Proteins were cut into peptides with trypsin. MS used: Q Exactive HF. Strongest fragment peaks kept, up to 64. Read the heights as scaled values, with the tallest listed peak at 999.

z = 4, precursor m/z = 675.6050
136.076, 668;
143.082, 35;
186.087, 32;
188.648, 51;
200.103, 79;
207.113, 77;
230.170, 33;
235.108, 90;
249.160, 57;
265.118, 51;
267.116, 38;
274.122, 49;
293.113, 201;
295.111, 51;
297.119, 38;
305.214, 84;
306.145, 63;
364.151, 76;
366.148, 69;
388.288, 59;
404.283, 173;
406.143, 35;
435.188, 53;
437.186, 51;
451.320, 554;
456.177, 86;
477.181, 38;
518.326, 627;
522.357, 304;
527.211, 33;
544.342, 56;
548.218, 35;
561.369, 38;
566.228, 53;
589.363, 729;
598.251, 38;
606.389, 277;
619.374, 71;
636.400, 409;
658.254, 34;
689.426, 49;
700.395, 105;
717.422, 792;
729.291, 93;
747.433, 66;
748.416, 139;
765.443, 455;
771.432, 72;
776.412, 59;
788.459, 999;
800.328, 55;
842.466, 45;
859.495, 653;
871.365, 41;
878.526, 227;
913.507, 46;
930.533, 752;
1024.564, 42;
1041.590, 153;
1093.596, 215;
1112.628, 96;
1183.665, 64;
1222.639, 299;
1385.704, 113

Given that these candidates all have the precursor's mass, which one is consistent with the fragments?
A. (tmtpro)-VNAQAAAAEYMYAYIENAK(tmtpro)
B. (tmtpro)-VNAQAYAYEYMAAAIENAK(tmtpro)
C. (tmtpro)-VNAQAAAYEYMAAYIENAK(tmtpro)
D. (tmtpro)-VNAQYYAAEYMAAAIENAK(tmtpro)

C fits best. Matched b and y ions by option: 14 for A, 10 for B, 18 for C and 9 for D.

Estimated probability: 0.99
Peaks accounted for: 136.076 immonium Y, 143.082 internal AA, 186.087 internal NA, 200.103 internal AQ, 207.113 internal AY-CO, 235.108 internal AY, 265.118 internal YE-CO, 267.116 internal YM-CO, 274.122 internal MAA, 293.113 internal YE, 295.111 internal YM, 305.214 tag ion, 306.145 internal AAY, 364.151 internal AYE, 366.148 internal YMA, 404.283 b1, 435.188 internal AAYE, 437.186 internal YMAA, 451.320 y1, 456.177 internal YEY, 518.326 b2, 522.357 y2, 527.211 internal AYEY, 561.369 a3, 589.363 b3, 619.374 y3-NH3, 636.400 y3, 689.426 a4, 700.395 b4-NH3, 717.422 b4, 747.433 y4-H2O, 748.416 y4-NH3, 765.443 y4, 771.432 b5-NH3, 788.459 b5, 842.466 b6-NH3, 859.495 b6, 878.526 y5, 913.507 b7-NH3, 930.533 b7, 1024.564 y6-NH3, 1041.590 y6, 1093.596 b8, 1112.628 y7, 1183.665 y8, 1222.639 b9, 1385.704 b10